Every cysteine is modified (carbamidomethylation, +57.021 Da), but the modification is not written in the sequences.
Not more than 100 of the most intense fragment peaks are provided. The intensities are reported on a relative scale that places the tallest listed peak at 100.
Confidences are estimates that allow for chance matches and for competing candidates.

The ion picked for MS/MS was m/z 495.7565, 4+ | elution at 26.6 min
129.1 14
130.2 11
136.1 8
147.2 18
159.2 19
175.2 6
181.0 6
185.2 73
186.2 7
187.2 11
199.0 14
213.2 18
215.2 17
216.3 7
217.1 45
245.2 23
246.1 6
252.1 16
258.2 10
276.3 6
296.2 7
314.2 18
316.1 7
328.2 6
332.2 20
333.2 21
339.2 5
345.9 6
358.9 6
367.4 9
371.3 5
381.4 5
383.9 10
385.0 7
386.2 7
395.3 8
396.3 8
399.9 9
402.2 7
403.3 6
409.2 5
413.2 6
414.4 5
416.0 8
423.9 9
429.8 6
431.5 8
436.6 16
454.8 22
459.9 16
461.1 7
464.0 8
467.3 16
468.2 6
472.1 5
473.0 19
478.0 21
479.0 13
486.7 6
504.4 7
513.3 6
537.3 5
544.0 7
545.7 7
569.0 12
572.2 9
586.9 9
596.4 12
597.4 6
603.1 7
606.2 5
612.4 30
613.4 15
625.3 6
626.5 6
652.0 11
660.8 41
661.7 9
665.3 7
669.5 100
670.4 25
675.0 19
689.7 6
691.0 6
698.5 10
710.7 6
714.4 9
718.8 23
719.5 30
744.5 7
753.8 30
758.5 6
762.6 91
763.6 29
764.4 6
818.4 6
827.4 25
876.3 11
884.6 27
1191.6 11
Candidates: {"LVDESVNSQLRDKYGEK": "99%"}
Theoretical neutral mass: 1978.9960 Da
Explained intensity: 34%
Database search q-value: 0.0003
Observed mass: 1978.997 Da
Fragment assignments:
669.5  y_11(2+)
762.6  y_13(2+)
185.2  a_2
612.4  y_10(2+) or b_11-H2O(2+)
884.6  y_15(2+)
827.4  y_14(2+) or b_8-NH3
718.8  y_12(2+)
333.2  y_3
213.2  b_2
147.2  y_1
129.1  y_1-H2O
569.0  y_9(2+)
258.2  y_2-H2O
136.1  imm Y
625.3  b_6-H2O
276.3  y_2
328.2  b_3

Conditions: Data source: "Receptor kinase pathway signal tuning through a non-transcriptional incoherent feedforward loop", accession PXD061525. Source organism: Arabidopsis thaliana. Conditions of this sample: treatment: CLE45 peptide; material: seedlings; dose: 20 nM; time: 2 h treatment; extract: anti-GFP immunoprecipitate, MAKR5 gel band 60-100 kDa. Digestion: trypsin. The instrument used was Orbitrap Fusion. Fragment masses are of low resolution, good to about 0.5 m/z.